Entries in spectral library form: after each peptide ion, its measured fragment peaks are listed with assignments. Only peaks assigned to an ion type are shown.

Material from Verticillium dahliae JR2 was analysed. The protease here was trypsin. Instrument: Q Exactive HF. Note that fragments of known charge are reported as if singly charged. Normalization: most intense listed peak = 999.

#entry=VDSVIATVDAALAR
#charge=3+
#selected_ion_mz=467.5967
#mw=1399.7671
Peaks
159.0765;74 = int. DA-28
173.0923;63 = int. AT
173.1287;123 = int. TV-28
175.1196;267 = y1
185.1291;70 = int. IA
187.0715;76 = int. DA
187.1077;196 = a2
201.1239;77 = int. TV
215.1025;215 = b2
229.1299;73 = y2-17
246.1567;168 = y2
258.1082;97 = int. DAA
284.1243;272 = b3-18
302.1348;176 = b3
316.1502;66 = int. TVD
342.2137;32 = y3-17
359.2407;288 = y3
371.2307;34 = int. SVIA
383.1911;117 = b4-18
401.2027;93 = b4
430.2780;410 = y4
501.3155;639 = y5
514.2847;66 = b5
616.3414;999 = y6
668.3628;65 = b7-18
715.4109;164 = y7
816.4603;82 = y8
887.4903;62 = y9
Certainty: 99%